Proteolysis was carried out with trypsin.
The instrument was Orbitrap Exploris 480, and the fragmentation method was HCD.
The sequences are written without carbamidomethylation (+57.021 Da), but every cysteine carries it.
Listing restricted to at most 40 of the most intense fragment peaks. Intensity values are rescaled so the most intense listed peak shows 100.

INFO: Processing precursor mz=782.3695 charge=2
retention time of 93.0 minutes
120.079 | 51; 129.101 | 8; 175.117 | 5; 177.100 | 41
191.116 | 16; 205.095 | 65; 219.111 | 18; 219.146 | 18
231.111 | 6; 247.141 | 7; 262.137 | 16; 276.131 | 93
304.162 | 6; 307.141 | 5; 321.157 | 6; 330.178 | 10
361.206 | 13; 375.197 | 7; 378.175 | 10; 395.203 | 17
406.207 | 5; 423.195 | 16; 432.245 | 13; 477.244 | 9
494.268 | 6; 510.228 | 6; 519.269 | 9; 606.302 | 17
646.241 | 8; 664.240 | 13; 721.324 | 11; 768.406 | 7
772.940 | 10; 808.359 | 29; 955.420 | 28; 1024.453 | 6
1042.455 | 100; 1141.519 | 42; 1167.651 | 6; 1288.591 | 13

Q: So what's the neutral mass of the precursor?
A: 1562.724 Da, calculated as (m/z − 1.00728) × 2.

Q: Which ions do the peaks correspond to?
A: immonium F 120.079, y1-H2O 129.101, a2 177.100, internal FA-CO 191.116, b2 205.095, internal FA 219.111, internal FV-CO 219.146, internal FV 247.141, y2 262.137, b3 276.131, y3 361.206, a4 395.203, b4 423.195, y4 432.245, y5 519.269, y6 606.302, y7 721.324, y8 808.359, y9 955.420, y10-H2O 1024.453, y10 1042.455, y11 1141.519, y12 1288.591

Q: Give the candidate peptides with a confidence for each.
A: GFAFVSFSDSSAVDK - high, 99%